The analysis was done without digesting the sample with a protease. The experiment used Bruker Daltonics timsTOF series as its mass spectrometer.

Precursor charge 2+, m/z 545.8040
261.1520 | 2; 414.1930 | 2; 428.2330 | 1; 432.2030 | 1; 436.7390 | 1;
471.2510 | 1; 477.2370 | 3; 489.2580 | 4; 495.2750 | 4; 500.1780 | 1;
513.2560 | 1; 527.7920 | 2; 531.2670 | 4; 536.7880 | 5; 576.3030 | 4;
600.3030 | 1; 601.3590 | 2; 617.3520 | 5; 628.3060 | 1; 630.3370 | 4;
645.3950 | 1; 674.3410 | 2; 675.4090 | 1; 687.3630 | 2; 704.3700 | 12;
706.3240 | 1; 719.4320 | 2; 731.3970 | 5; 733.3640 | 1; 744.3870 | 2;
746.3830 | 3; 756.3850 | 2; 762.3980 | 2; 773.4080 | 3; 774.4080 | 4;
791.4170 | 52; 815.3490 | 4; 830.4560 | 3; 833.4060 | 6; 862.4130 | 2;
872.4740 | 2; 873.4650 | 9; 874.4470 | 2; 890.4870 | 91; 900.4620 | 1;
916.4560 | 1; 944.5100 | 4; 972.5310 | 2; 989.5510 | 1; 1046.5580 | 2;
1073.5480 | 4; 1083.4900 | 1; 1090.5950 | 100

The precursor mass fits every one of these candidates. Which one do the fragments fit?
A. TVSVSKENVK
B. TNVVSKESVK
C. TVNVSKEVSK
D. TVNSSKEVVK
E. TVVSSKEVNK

E; TVVSSKEVNK.

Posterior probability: 99%
Peak assignments: y2 +NK = 261.1520; y4 +EV = 489.2580; y5 +K = 617.3520; y6 +S = 704.3700; y7 +S = 791.4170; y8 +V = 890.4870; y9 +V = 989.5510; y9^2 = 495.2750; b7 = 731.3970; b8 +V = 830.4560; b9 +N = 944.5100; y4-H2O = 471.2510; y6-NH3 = 687.3630; y7-H2O = 773.4080; y7-NH3 = 774.4080; y8-H2O = 872.4740; y8-NH3 = 873.4650; y8-H2O^2 = 436.7390; y9-NH3 = 972.5310; p-H2O^2 = 536.7880; p = 1090.5950; internal SSKE = 432.2030